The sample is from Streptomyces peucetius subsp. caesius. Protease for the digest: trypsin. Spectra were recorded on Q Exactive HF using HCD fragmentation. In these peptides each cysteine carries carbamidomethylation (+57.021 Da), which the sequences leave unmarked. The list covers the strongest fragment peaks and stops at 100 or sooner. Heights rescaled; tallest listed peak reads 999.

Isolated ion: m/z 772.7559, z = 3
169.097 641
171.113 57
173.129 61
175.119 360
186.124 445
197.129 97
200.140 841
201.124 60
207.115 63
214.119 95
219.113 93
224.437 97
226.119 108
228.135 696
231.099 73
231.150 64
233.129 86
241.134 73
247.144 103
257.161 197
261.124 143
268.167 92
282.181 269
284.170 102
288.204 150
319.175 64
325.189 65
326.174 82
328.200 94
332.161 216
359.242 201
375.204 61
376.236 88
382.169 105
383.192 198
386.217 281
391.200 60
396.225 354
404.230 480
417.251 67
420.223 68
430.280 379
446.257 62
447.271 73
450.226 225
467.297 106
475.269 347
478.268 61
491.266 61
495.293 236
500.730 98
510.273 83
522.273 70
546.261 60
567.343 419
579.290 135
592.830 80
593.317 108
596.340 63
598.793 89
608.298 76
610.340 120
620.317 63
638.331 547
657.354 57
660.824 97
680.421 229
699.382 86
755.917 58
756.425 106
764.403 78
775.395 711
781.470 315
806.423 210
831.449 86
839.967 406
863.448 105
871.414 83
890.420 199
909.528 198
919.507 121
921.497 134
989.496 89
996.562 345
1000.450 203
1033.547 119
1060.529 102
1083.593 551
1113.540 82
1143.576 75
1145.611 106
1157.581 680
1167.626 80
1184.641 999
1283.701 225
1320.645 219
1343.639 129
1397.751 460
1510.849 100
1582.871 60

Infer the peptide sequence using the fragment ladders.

The precursor at m/z 772.7559, charge 3+, has a neutral mass of 2315.246 Da.

y ladder as read from the C-terminus, with water plus a proton (19.018) as the base:
y1 175.119: +156.101 = R
y2 288.204: +113.085 = L/I
y3 359.242: +71.038 = A
y4 430.280: +71.038 = A
y5 567.343: +137.063 = H
y6 680.421: +113.078 = L/I
y7 781.470: +101.049 = T
y8 909.528: +128.058 = Q
y9 996.562: +87.034 = S
y10 1083.593: +87.031 = S
y11 1184.641: +101.048 = T
y12 1283.701: +99.060 = V
y13 1397.751: +114.050 = N
y14 1510.849: +113.098 = L/I
From the last y ion to the intact peptide (MH+): 805.40 = a gap (residues unknown)

b ladder, read from the N-terminal end, beginning with a proton (1.007):
b? 257.161: +256.154 = possibly K + Q
b? 404.230: +147.069 = F
b? 475.269: +71.039 = A
b? 638.331: +163.062 = Y
b? 806.423: +168.092 = possibly A + P
b? 919.507: +113.084 = L/I
b? 1033.547: +114.040 = N

Combined: <256.154>FAY<168.092>LNVTSSQTLHAALR. These steps give only the mass of each gap. Read L as L or I.

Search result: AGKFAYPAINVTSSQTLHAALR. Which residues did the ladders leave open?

256.154: AGK, 256.154 by calculation
168.092: PA, 168.090 by calculation
Whole peptide: calculated 2315.239 Da, measured 2315.246.

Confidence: 0.99
Assigned peaks: 175.119 [y1 +R], 288.204 [y2 +L], 359.242 [y3 +A], 430.280 [y4 +A], 567.343 [y5 +H], 284.170 [y5++], 680.421 [y6 +L], 781.470 [y7 +T], 909.528 [y8 +Q], 996.562 [y9 +S], 1083.593 [y10 +S], 1184.641 [y11 +T], 592.830 [y11++], 1283.701 [y12 +V], 1397.751 [y13 +N], 699.382 [y13++], 1510.849 [y14 +I], 755.917 [y14++], 839.967 [y16++ +PA], 921.497 [y17++ +Y], 257.161 [b3 +AGK], 404.230 [b4 +F], 475.269 [b5 +A], 638.331 [b6 +Y], 806.423 [b8 +PA], 919.507 [b9 +I], 1033.547 [b10 +N], 831.449 [y16-NH3++], 386.217 [b4-H2O], 620.317 [b6-H2O], 376.236 [a4], 447.271 [a5], 610.340 [a6], 169.097 [PA internal], 173.129 [VT-CO internal], 186.124 [GK internal], 200.140 [IN-CO internal], 201.124 [VT internal], 214.119 [NV internal], 219.113 [FA internal], 228.135 [IN internal], 233.129 [YP-CO internal], 261.124 [YP internal], 282.181 [PAI internal], 332.161 [AYP internal], 396.225 [PAIN internal], 495.293 [PAINV internal], 510.273 [KFAY internal], 596.340 [PAINVT internal], 756.425 [y14++ isotope]